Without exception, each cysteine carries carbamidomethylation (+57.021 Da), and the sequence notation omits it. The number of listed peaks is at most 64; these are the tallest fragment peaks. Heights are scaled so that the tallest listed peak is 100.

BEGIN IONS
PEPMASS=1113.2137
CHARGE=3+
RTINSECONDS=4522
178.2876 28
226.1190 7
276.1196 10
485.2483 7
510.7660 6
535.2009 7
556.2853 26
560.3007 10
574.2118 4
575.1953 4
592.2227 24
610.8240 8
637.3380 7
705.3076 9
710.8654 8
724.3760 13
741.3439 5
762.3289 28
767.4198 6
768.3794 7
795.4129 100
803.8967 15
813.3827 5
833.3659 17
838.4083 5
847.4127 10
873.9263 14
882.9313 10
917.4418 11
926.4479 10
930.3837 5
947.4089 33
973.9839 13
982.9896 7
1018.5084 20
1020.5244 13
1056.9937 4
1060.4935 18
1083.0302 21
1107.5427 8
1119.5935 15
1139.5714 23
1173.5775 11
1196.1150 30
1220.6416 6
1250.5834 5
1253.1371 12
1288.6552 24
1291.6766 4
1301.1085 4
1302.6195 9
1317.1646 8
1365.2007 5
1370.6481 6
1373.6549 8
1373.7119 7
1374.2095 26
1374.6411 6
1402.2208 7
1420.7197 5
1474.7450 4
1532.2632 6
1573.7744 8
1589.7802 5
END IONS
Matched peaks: 226.1190 = internal-PQ, 276.1196 = y2, 485.2483 = b5, 510.7660 = b11++, 535.2009 = y5, 556.2853 = b6, 560.3007 = b12++, 574.2118 = y6-H2O, 575.1953 = y6-NH3, 592.2227 = y6, 610.8240 = b13++, 637.3380 = b14-H2O++, 705.3076 = y7, 710.8654 = b15++, 724.3760 = b8, 762.3289 = y8, 767.4198 = a9, 768.3794 = b16++, 795.4129 = b9, 803.8967 = b17++, 833.3659 = y9, 838.4083 = b18-H2O++, 847.4127 = b18++, 873.9263 = b19-H2O++, 882.9313 = b19++, 917.4418 = b20-H2O++, 926.4479 = b20++, 930.3837 = y10-NH3, 947.4089 = y10, 973.9839 = b21-H2O++, 982.9896 = b21++, 1018.5084 = b22++, 1020.5244 = b11, 1060.4935 = y11, 1083.0302 = b23++, 1107.5427 = parent-NH3+++, 1119.5935 = b12, 1139.5714 = b24++, 1173.5775 = y12, 1196.1150 = b25++, 1220.6416 = b13, 1253.1371 = b26++, 1288.6552 = b27++, 1291.6766 = b14, 1302.6195 = y13, 1317.1646 = b28++, 1365.2007 = b29-NH3++, 1373.6549 = y14, 1373.7119 = b29++, 1402.2208 = b30++, 1420.7197 = b15, 1573.7744 = y16
Ranking:
1. RAAGEAPAAPQVTAEDASASLAELLNAGLGGSDNE[Methyl], high
Chemical formula: C138H225N41O55
Bonds covered: 25 of 34
From protein: DNA-directed RNA polymerase subunit beta' (rpoC, P0A8T8)
Protein positions: 1373-1407
Protein's organism: Escherichia coli
Neutral mass: 3336.619 Da

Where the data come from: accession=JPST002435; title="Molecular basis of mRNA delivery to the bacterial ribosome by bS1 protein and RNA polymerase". Species of origin: Escherichia coli. Proteolytic enzyme: trypsin. MS2 spectra: HCD, acquired on Orbitrap Fusion Lumos.